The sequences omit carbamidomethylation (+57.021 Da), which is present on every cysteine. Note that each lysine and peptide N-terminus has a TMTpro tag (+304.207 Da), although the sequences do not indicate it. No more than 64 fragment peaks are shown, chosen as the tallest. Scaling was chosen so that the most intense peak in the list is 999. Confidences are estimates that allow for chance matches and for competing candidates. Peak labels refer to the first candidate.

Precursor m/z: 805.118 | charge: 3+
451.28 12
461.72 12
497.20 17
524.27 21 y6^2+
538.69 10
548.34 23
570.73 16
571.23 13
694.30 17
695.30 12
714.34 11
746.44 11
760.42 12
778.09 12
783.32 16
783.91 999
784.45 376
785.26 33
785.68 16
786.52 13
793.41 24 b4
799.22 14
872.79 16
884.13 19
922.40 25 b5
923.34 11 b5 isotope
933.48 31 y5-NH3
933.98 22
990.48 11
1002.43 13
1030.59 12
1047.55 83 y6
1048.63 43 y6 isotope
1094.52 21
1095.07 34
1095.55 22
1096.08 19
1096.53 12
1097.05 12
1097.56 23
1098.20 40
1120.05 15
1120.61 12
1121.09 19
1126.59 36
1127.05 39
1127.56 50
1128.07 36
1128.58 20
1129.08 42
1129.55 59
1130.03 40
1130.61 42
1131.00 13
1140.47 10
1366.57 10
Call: MEEVEAM(ox)LLPETLKR - 90%
Mods: oxidation on M7 | Calculated mass: 2412.3253 Da | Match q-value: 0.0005 | Neutral mass: 2412.332 Da

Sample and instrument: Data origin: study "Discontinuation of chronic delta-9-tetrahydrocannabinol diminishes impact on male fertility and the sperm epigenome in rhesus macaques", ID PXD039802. In terms of species, the sample is from Macaca mulatta. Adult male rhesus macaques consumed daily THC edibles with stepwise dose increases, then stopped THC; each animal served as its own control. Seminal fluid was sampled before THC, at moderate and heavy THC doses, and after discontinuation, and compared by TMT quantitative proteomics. The sample: run type: fraction series; material: seminal fluid; mixed conditions: pre-THC, moderate THC, heavy THC and post-discontinuation samples plus pooled reference. The protein sample was treated with trypsin for digestion. The experiment used Orbitrap Fusion as its mass spectrometer. Fragments were measured at unit resolution, so match them within 0.5 m/z.